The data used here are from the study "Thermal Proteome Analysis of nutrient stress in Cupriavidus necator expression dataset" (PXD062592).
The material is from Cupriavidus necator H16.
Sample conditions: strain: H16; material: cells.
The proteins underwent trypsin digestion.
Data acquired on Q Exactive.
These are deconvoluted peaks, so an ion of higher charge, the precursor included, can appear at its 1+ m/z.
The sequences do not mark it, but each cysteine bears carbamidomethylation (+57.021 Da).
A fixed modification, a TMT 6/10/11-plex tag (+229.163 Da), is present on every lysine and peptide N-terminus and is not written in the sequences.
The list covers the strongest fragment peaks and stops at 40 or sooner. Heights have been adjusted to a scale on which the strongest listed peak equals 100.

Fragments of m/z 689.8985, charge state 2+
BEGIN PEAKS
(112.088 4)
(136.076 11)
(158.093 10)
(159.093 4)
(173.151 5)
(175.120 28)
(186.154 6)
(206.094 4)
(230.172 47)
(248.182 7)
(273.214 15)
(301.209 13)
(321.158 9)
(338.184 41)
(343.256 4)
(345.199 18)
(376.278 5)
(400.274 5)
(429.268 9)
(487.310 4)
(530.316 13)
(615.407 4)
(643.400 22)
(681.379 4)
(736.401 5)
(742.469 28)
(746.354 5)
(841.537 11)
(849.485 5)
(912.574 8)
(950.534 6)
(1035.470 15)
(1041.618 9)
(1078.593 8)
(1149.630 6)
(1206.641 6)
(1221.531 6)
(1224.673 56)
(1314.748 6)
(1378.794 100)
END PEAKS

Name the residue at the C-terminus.
R, arginine.

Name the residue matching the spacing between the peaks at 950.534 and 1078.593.
A residue mass of 128.059, that of glutamine (Q), matches the observed gap of 128.059.

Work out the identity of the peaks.
175.120 y1 +R; 338.184 y2 +Y; 736.401 y6; 849.485 y7 +I; 950.534 y8 +T; 1078.593 y9 +Q; 301.209 b1 +A; 429.268 b2 +Q; 530.316 b3 +T; 643.400 b4 +I; 742.469 b5 +V; 841.537 b6 +V; 912.574 b7 +A; 1041.618 b8 +E; 158.093 y1-NH3; 321.158 y2-NH3; 273.214 a1; 615.407 a4; 1378.794 precursor; 112.088 immonium R-NH3; 136.076 immonium Y; 230.172 tag ion

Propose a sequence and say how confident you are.
AQTIVVAEYR (confident, 99%)

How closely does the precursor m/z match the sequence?
m/z (calc) = 689.8982; error = +0.4 ppm.

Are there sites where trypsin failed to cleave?
Zero.